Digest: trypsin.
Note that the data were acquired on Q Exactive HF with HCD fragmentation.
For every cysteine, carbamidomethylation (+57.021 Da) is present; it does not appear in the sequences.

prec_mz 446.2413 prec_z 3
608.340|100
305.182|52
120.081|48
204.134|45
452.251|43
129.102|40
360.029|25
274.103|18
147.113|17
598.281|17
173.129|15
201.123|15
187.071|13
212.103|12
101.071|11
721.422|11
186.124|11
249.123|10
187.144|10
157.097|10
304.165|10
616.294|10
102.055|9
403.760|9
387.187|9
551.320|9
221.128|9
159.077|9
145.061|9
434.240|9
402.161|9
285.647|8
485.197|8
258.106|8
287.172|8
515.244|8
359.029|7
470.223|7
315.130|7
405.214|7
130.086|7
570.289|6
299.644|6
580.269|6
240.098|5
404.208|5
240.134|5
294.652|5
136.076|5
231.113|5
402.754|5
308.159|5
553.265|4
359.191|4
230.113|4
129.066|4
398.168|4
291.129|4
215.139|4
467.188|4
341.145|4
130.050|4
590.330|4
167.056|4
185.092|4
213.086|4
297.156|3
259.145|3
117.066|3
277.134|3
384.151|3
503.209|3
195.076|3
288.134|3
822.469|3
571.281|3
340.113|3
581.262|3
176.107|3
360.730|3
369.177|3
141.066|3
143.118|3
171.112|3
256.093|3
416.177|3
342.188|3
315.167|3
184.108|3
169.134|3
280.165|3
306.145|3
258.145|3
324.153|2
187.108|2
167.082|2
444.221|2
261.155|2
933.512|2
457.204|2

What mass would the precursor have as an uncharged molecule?
M = (m/z − 1.00728) × 3 = 1335.702 Da.

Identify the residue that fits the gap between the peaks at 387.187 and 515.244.
For a gap of 128.057, the match is glutamine (Q), with residue mass 128.059.

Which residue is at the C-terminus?
That is lysine (K).

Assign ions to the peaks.
y1 at 147.113, y2 at 204.134, y3 at 305.182, y4 at 452.251, y5 at 551.320, y6 at 608.340, y7 at 721.422, y8 at 822.469, b2 at 201.123, b3 at 258.145, b4 at 387.187, b5 at 515.244, b6 at 616.294, y1-H2O at 129.102, y1-NH3 at 130.086, y2-H2O at 186.124, y2-NH3 at 187.108, y3-H2O at 287.172, y4-H2O at 434.240, y6-H2O at 590.330, y9-NH3 at 933.512, b3-H2O at 240.134, b4-H2O at 369.177, b6-H2O at 598.281, a2 at 173.129, a4 at 359.191, int SG-CO at 117.066, int TG-H2O at 141.066, int IG-CO at 143.118, int SG at 145.061, int GV at 157.097, int TG at 159.077, int IG at 171.112, int GE at 187.071, int TI-CO at 187.144, int QT-H2O at 212.103, int TI at 215.139, int FT-CO at 221.128, int QT at 230.113, int FT-H2O at 231.113, int EQ-H2O at 240.098, int FT at 249.123, int SGE-H2O at 256.093, int EQ at 258.106, int SGE at 274.103, int FTG-H2O at 288.134, int GVF at 304.165, int FTG at 306.145, int GEQ at 315.130, int SGEQ at 402.161, int GVFT at 405.214, int GEQT at 416.177, imm. Q at 101.071, imm. E at 102.055, imm. F at 120.081

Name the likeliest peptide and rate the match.
LSGEQTIGVFTGK
Probability correct: 99%
Other possibilities: none in contention

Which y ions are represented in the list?
y1, y2, y3, y4, y5, y6, y7 and y8.

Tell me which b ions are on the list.
b2, b3, b4, b5 and b6.

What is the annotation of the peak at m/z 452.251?
m/z 452.251 corresponds to y4, i.e. the last 4 residues (FTGK), charge 1+.

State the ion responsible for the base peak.
The ion observed at m/z 608.340 is y6. It represents the last 6 residues (GVFTGK), charge 1+.